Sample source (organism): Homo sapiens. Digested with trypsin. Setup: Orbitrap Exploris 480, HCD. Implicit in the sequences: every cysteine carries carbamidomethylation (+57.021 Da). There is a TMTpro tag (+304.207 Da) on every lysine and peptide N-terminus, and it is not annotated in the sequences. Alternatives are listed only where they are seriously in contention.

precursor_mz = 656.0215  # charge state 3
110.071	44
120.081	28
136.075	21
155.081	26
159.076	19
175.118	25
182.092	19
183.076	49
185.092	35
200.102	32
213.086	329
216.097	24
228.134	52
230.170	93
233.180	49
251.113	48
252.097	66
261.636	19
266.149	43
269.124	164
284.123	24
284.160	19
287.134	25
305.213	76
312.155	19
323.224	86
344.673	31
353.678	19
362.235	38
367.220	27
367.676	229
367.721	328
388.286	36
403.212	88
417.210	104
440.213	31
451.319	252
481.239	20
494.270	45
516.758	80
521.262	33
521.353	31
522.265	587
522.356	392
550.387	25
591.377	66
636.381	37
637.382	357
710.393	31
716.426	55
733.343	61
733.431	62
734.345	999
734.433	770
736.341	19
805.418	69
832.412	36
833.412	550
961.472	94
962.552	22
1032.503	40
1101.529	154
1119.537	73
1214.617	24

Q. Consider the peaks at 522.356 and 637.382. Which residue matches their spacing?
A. They sit 115.026 apart, and that matches aspartate (D) (residue mass 115.027).

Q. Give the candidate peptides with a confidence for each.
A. GCPDVQASLPDAK
Confidence: 99%

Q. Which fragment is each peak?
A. 159.076 -> int AS, 185.092 -> int PD-CO, 200.102 -> int QA, 213.086 -> int PD, 228.134 -> int VQ, 269.124 -> int QAS-H2O, 284.123 -> int PDA, 287.134 -> int QAS, 305.213 -> tag ion, 312.155 -> int PDV, 362.235 -> b1, 367.721 -> y4++, 440.213 -> int PDVQ, 451.319 -> y1, 494.270 -> a2, 522.265 -> b2, 522.356 -> y2, 637.382 -> y3, 716.426 -> y4-H2O, 734.345 -> b4, 734.433 -> y4, 805.418 -> a5, 833.412 -> b5, 961.472 -> b6, 1032.503 -> b7, 1101.529 -> b8-H2O, 1119.537 -> b8, 1214.617 -> b9-H2O

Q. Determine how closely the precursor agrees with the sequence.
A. m/z (calc) = 656.0235; error = -3.0 ppm.

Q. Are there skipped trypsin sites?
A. Missed cleavages: none.

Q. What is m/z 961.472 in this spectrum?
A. The ion observed at m/z 961.472 is b6. It represents the first 6 residues (GCPDVQ), charge 1+.